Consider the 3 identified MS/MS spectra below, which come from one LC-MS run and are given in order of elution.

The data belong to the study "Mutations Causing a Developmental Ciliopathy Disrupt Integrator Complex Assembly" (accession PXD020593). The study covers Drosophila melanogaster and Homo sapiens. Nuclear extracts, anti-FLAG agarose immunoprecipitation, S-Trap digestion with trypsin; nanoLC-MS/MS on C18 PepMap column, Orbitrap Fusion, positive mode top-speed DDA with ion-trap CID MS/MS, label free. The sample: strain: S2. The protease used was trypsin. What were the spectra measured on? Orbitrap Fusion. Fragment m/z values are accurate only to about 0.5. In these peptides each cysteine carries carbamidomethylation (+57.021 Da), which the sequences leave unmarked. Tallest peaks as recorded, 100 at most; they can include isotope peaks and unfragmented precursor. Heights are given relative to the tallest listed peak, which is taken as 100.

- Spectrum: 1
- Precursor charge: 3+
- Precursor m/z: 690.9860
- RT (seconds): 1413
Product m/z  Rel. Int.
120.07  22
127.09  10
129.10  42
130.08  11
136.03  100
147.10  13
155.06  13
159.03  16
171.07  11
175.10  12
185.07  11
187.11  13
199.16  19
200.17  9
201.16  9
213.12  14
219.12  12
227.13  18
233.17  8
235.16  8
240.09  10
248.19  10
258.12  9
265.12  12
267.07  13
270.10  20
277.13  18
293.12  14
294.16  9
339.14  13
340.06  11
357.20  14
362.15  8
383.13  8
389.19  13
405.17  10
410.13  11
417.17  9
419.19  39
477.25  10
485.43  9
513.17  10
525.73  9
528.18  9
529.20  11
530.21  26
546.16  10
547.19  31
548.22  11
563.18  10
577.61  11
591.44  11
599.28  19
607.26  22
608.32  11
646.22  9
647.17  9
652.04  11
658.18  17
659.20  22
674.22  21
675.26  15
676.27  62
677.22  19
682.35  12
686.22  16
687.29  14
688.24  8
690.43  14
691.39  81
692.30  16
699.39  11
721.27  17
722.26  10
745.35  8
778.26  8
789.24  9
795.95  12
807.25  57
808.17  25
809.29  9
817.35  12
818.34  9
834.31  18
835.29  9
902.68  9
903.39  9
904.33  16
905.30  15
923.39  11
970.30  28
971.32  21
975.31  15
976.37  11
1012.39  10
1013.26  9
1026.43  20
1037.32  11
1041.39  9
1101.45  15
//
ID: LGVFEQPDGSAYMEQGNTK
Match confidence: near certain, 99%
PTMs: none
Species: Drosophila melanogaster
Stretches of unproven order: L1-G2, P7-S10
Identified fragments: 136.03 Y immonium, 676.27 y6, 807.25 y7, 129.10 y1-18, 419.19 y4, 547.19 y5, 970.30 y8, 530.21 y5-17, 808.17 y7 isotope, 120.07 F immonium, 659.20 y6-17, 674.22 b6, 971.32 y8 isotope, 270.10 b3, 677.22 y6 isotope, 1101.45 b11, 147.10 y1, 699.39 y13(2+), 171.07 b2, 548.22 y5 isotope, 248.19 y2, 546.16 b5, 417.17 b4, 1041.39 y9, 789.24 y7-18, 528.18 b5-18, 362.15 y3

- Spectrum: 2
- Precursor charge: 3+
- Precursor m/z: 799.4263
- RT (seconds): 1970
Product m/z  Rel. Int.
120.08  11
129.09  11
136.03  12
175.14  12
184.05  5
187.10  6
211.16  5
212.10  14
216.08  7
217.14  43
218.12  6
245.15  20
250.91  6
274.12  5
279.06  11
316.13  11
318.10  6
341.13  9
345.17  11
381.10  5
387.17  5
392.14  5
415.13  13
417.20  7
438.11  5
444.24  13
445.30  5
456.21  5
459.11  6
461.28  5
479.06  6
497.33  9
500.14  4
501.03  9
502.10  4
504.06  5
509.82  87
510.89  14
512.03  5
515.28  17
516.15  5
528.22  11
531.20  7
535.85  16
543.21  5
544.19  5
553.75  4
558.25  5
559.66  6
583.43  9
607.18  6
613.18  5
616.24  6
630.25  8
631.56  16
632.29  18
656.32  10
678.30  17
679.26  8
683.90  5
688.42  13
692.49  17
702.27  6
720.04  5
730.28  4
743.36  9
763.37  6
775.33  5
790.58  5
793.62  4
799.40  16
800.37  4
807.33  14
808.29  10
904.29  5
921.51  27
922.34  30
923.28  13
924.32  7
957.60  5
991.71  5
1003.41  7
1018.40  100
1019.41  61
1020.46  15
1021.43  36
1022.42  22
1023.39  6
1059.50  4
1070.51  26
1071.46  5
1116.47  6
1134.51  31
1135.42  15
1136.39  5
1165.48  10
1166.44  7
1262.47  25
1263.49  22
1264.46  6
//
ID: YDLSKPAFVLPFPNEYAVAVR
Match confidence: near certain, 99%
PTMs: none
Stretches of unproven order: Y1-D2, P6-A7
Identified fragments: 1018.40 y9, 509.82 y9(2+), 1019.41 y9 isotope, 1021.43 b9, 1134.51 b10, 922.34 b8, 921.51 y8, 1262.47 y11, 1022.42 b9 isotope, 1263.49 y11 isotope, 632.29 y11(2+), 515.28 y5, 678.30 y6, 1135.42 b10 isotope, 807.33 y7, 688.42 y12(2+), 444.24 y4, 923.28 b8 isotope, 136.03 Y immonium, 175.14 y1, 120.08 F immonium, 345.17 y3, 279.06 b2, 1165.48 y10, 583.43 y10(2+), 1166.44 y10 isotope, 607.18 b5, 479.06 b4, 616.24 b11(2+), 445.30 y4 isotope, 274.12 y2, 775.33 b7, 392.14 b3, 516.15 y5 isotope, 1059.50 y19(2+)

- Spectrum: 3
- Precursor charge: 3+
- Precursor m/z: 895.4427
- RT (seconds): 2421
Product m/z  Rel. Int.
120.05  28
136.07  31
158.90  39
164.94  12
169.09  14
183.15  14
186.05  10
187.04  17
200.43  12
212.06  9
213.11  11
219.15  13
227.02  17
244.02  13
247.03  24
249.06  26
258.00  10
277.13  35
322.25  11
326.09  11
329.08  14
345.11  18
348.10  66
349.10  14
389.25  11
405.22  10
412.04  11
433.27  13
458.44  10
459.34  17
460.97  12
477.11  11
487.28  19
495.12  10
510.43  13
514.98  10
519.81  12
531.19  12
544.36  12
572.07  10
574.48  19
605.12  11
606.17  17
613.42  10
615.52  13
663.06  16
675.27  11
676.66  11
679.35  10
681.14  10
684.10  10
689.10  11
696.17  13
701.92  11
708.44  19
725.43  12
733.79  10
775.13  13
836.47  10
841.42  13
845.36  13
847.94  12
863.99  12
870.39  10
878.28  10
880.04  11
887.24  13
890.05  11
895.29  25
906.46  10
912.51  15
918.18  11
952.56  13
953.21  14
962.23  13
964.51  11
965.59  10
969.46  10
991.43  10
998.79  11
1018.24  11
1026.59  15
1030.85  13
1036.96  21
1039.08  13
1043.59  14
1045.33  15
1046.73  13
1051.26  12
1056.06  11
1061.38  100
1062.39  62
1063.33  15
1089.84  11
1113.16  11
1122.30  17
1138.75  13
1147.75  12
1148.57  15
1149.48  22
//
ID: LYALIDCLFCPAWPSSALFHFR
Match confidence: near certain, 99%
PTMs: only the fixed ones
Species: Drosophila melanogaster
Stretches of unproven order: L1-Y2, D6-C10, P11-W13, S15-L18, F21-R22
Identified fragments: 1061.38 y9, 348.10 b3, 1062.39 y9 isotope, 158.90 W immonium, 277.13 b2, 136.07 Y immonium, 120.05 F immonium, 249.06 a2, 708.44 y12(2+), 459.34 y3, 606.17 y4, 964.51 y8, 322.25 y2, 1056.06 y17(2+)